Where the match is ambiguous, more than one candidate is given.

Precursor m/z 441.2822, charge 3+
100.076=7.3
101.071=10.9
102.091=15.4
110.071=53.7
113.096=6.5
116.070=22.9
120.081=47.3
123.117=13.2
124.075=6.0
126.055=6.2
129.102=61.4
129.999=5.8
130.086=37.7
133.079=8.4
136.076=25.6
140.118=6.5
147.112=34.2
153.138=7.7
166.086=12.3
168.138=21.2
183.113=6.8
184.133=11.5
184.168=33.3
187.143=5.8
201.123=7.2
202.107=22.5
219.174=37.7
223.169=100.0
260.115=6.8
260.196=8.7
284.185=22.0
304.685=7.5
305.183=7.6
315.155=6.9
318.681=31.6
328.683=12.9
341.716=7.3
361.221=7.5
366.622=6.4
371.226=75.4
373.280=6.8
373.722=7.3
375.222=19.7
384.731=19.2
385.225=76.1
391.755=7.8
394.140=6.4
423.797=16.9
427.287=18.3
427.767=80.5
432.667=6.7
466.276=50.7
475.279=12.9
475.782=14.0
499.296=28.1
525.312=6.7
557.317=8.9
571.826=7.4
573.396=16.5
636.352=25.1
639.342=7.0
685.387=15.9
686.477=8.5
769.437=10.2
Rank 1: RTLQHIVTLLK
ID confidence: 99%
Molecular formula: C60H108N18O15
Monoisotopic mass: 1320.8242 Da
Precursor error: +0.5 ppm
Source protein: Conserved oligomeric Golgi complex subunit 7 (COG7, P83436)
Peak identities: 101.071 [imm Q], 110.071 [imm H], 129.102 [y1-H2O], 130.086 [y1-NH3], 147.112 [y1], 187.143 [y3 2+], 260.196 [y2], 318.681 [b5 2+], 373.280 [y3], 375.222 [b6 2+], 427.287 [internal-IVTL], 466.276 [b8-H2O 2+], 475.279 [b8 2+], 475.782 [b8 2+ isotope], 499.296 [b4], 573.396 [y5], 636.352 [b5], 686.477 [y6]

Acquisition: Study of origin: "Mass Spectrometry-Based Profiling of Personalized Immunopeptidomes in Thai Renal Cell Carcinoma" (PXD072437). Source organism: Homo sapiens. Immunopeptidomes of renal cell carcinoma tumours from 13 patients were profiled to find tumour-specific HLA class I ligands and neoantigens. Patient exome sequencing gave personalised protein databases. Peptides were identified by database search and de novo sequencing, and each tumour's peptides were fractionated and run as a fraction series. Sample details: material: kidney tumour tissue; clinical group: renal cell carcinoma; extract: HLA class I immunopeptides (W6/32 immunoprecipitation); fraction: 4. Protease digestion: not performed. Spectrometer: Q Exactive HF.